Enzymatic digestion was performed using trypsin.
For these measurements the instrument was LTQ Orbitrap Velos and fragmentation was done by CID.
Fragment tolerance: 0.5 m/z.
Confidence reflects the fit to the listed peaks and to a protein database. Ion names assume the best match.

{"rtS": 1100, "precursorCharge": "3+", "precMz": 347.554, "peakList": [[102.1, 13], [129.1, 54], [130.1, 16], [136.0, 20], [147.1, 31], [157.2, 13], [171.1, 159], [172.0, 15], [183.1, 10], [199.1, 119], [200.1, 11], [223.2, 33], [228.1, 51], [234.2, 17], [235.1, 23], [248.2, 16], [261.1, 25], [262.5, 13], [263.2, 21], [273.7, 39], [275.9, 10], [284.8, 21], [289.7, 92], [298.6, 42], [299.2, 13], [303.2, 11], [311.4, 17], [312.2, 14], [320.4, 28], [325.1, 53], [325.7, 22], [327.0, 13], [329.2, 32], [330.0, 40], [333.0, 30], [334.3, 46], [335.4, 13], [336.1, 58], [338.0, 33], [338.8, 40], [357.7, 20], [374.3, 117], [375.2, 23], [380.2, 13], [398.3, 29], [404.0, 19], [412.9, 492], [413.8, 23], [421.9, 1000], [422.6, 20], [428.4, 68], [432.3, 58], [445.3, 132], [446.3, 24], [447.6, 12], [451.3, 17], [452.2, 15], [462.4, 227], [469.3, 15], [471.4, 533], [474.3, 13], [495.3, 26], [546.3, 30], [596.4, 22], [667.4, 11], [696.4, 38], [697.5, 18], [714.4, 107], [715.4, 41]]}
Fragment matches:
- 147.1: y1+
- 261.1: y2+
- 374.3: y3+
- 445.3: y4+
- 546.3: y5+
- 273.7: y5++
- 714.4: y7+
- 421.9: y8++
- 471.4: y9++
- 199.1: b2+
- 495.3: b5+
- 596.4: b6+
- 334.3: b7++
- 129.1: y1-H2O+
- 412.9: y8-H2O++
- 462.4: y9-H2O++
- 289.7: b6-H2O++
- 171.1: a2+
- 375.2: y3+ iso1
- 446.3: y4+ iso1
- 715.4: y7+ iso1
Sequence: VVKPATALNK, probability 0.99
Formula: C47H85N13O13; Theoretical neutral mass: 1039.6390 Da; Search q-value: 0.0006; Precursor neutral mass: 1039.640 Da; Stretches of unproven order: P4-A5